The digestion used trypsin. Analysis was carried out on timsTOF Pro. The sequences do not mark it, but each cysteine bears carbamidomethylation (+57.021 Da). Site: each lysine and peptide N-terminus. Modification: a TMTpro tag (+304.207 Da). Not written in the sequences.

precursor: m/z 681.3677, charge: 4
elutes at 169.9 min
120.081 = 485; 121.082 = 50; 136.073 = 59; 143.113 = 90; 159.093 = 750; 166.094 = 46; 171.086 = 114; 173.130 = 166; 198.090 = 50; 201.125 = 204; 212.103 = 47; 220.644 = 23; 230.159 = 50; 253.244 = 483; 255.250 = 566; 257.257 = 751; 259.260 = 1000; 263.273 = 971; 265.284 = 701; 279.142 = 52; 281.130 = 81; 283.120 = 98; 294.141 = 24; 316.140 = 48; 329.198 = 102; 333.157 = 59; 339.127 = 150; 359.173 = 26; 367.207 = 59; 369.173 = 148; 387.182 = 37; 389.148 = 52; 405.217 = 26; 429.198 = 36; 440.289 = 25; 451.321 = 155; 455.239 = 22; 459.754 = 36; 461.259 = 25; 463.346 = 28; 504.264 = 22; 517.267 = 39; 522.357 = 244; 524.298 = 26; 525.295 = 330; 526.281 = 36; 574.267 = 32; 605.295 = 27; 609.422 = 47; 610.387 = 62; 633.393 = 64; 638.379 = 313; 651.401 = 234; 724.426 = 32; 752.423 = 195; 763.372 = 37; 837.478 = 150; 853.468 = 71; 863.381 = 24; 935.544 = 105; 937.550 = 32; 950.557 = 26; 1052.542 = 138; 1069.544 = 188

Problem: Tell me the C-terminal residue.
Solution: Residue: lysine (K).

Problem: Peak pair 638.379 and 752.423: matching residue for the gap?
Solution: Between the peaks lies a gap of 114.044, matching asparagine (N), for which the residue mass is 114.043.

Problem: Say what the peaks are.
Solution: 159.09 Imm-W | 120.08 Imm-F | 525.30 b2 | 638.38 b3 | 522.36 y2 | 651.40 y3 | 752.42 b4 | 1069.54 b7 | 451.32 y1 | 837.48 y4 | 853.47 b5 | 633.39 y3-H2O | 610.39 a3 | 136.07 Imm-Y | 724.43 a4 | 950.56 y5 | 524.30 y6-H2O(2+) | 440.29 a1

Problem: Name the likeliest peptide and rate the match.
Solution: YGINTTDIFQTVDLWEAK 0.99